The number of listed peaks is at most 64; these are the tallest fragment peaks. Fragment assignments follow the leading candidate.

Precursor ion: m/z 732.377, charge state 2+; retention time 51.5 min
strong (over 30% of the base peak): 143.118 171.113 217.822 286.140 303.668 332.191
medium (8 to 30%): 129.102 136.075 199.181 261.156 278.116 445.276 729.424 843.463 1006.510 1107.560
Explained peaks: 261.16: y2; 332.19: y3; 445.28: y4; 729.42: y7; 843.46: y8; 1107.56: y10; 171.11: b2; 286.14: b3; 129.10: y1-H2O; 143.12: a2; 136.08: imm. Y
Matches:
- GLDATYNGNIIANK 0.99
Modifications: none
Chemical formula: C63H102N18O22
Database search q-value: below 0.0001
Source protein: Adhesin (IGS65_004350, A0AAX1K4J4)
Protein positions: 176-189
Protein's organism: Streptococcus mutans
Measured neutral mass: 1462.739 Da
Stretches of unproven order: G1-L2, T5-Y6, G8-I10, N13-K14

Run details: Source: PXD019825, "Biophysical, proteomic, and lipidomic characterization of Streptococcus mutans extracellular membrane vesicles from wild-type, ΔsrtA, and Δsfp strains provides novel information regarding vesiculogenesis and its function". The sample was taken from Streptococcus mutans serotype C. Digestion enzyme: trypsin. Instrument | Q Exactive HF.